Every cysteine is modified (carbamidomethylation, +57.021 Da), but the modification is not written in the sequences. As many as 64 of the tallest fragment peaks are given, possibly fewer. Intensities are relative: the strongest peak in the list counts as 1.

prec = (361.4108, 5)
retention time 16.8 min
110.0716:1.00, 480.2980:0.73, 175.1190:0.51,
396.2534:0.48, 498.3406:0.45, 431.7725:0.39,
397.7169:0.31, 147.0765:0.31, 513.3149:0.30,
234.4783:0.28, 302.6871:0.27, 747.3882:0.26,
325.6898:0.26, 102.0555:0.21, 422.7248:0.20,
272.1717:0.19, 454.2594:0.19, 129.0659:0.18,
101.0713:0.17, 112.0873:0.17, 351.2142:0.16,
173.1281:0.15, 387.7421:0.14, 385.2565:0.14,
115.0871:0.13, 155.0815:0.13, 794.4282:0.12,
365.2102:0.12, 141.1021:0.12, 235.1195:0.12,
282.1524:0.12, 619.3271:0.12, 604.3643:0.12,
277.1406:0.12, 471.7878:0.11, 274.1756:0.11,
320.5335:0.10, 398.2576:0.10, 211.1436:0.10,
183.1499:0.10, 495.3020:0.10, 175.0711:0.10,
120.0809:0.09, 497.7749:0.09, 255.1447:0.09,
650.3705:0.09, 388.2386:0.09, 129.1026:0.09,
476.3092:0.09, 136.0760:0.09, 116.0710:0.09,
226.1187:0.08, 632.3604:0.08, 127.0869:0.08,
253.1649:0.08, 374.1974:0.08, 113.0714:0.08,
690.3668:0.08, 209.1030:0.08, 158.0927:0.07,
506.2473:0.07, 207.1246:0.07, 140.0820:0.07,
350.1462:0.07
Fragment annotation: int GA-28 (101.07), immonium H (110.07), immonium R-17 (112.09), a2 (127.09), int GA (129.07), b2 (155.08), y1-17 (158.09), y1 (175.12), int PL-28 (183.15), int PH-28 (207.12), int AH (209.10), int PL (211.14), b3 (226.12), int PH (235.12), b8(3+) (282.15), y8(3+) (320.53), int PHD (350.15), b7(2+) (365.21), y6-17(2+) (387.74), y6(2+) (396.25), b8(2+) (422.72), y7(2+) (431.77), y8-17(2+) (471.79), y8(2+) (480.30), b5 (495.30), y4 (498.34), int RPHD (506.25)
Candidate peptides:
- PGALRPHDPAHRPLLR [very strong]
Monoisotopic mass: 1802.0176 Da | Precursor error: +0.0 ppm | Share of listed intensity explained: 53% | Backbone bonds with an ion: 9 of 15 | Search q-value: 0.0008 | Organism: Homo sapiens | Termini: one end was not made by the enzyme | Order not shown by the fragments: P1-G2, L4-R5, P6-H7, H11-R12, P13-L15

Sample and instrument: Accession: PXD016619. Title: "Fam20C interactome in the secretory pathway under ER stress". In terms of species, the sample is from Homo sapiens. The sample: strain: HepG2; material: cells; genotype: FLAG-tagged Fam20C overexpression; extract: anti-FLAG immunoprecipitation, in-gel digest. Protein cleavage by trypsin. Instrument: Q Exactive; fragmentation: HCD.